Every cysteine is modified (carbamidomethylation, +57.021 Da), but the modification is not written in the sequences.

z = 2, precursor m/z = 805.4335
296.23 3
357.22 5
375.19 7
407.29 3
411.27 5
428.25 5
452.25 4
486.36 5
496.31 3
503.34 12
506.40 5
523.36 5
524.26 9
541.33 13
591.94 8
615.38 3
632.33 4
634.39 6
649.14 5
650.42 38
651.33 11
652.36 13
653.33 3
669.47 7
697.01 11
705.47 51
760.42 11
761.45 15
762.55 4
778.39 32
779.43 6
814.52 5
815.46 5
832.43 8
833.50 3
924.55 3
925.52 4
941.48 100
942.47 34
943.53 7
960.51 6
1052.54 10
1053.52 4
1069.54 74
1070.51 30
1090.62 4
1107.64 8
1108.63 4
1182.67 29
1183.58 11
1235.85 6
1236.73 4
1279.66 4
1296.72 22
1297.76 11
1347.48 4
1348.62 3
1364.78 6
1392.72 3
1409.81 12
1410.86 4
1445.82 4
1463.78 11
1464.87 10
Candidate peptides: {"TVLNLQYQFQEVK": "99%"}
Modified residues: none | Formula: C74H116N18O22 | Monoisotopic mass: 1608.8512 Da | Mass error: +0.8 ppm | Backbone bonds with an ion: 11 of 12 | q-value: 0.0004 | From protein: Protein p97 cilium adhesin (P97, Q601L9) | Position in protein: 952-964 | Residues the ladder does not order: T1-V2
Annotated peaks:
375.19,y3
503.34,y4
650.42,y5
778.39,y6
941.48,y7
1069.54,y8
1182.67,y9
591.94,y9^2
1296.72,y10
1409.81,y11
705.47,y11^2
428.25,b4
541.33,b5
669.47,b6
832.43,b7
960.51,b8
1107.64,b9
1364.78,b11
1463.78,b12
357.22,y3-18
486.36,y4-17
632.33,y5-18
760.42,y6-18
761.45,y6-17
924.55,y7-17
1052.54,y8-17
1279.66,y10-17
1392.72,y11-17
296.23,b3-18
411.27,b4-17
523.36,b5-18
524.26,b5-17
652.36,b6-17
814.52,b7-18
815.46,b7-17
1090.62,b9-17
1445.82,b12-18
651.33,y5 iso1
653.33,b6-17 iso1
762.55,y6-17 iso1
779.43,y6 iso1
833.50,b7 iso1
942.47,y7 iso1
1053.52,y8-17 iso1
1070.51,y8 iso1
1108.63,b9 iso1
1183.58,y9 iso1
1297.76,y10 iso1
1410.86,y11 iso1
1464.87,b12 iso1

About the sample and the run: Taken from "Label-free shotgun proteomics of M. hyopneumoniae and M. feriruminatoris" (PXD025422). Species listed for the study: Mesomycoplasma hyopneumoniae 232 and Mycoplasma feriruminatoris. Sample details: strain: 232; material: cells; medium: Hayflick medium without glucose with 0.5% sodium pyruvate; time: 48 h growth. Digested with trypsin. MS2 spectra: CID, acquired on LTQ Orbitrap Velos. MS2 resolution: low (0.5 m/z tolerance).